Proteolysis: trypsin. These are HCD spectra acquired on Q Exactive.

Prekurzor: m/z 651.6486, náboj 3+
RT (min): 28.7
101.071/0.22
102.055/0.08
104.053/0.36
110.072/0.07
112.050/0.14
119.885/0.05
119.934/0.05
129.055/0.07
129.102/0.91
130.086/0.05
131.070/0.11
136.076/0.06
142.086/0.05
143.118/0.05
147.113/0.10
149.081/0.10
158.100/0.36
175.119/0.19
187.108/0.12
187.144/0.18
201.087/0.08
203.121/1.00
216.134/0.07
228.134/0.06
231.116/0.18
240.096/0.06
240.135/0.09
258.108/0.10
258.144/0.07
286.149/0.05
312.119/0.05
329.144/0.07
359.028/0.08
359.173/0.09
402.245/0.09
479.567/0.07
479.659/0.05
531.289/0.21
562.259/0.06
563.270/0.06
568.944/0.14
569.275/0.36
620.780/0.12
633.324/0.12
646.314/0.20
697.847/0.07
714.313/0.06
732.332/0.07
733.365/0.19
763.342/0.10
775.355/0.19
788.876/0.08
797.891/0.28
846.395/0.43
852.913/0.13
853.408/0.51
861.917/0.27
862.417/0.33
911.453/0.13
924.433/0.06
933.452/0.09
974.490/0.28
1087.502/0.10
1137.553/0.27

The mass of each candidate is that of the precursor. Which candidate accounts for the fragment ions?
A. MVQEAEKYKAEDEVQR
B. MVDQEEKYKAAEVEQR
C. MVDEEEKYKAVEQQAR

A (MVQEAEKYKAEDEVQR). Count the b and y ions that match: 17 for A, 5 for B and 4 for C.

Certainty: secure, 99%
Ion assignments: Q immonium at 101.071 | E immonium at 102.055 | M immonium at 104.053 | Y immonium at 136.076 | y1 at 175.119 | int. EA at 201.087 | a2 at 203.121 | int. VQ at 228.134 | b2 at 231.116 | int. QE-H2O at 240.096 | int. EK-H2O at 240.135 | int. QE at 258.108 | int. EK at 258.144 | y2-NH3 at 286.149 | int. QEA at 329.144 | b3 at 359.173 | y3 at 402.245 | y4 at 531.289 | y9^2+ at 569.275 | y10^2+ at 633.324 | y5 at 646.314 | y11^2+ at 697.847 | y12^2+ at 733.365 | y6 at 775.355 | y13-H2O^2+ at 788.876 | y13^2+ at 797.891 | y7 at 846.395 | y14-H2O^2+ at 852.913 | y14-NH3^2+ at 853.408 | y14^2+ at 861.917 | y14^2+ 13C at 862.417 | y15^2+ at 911.453 | y8 at 974.490 | y9 at 1137.553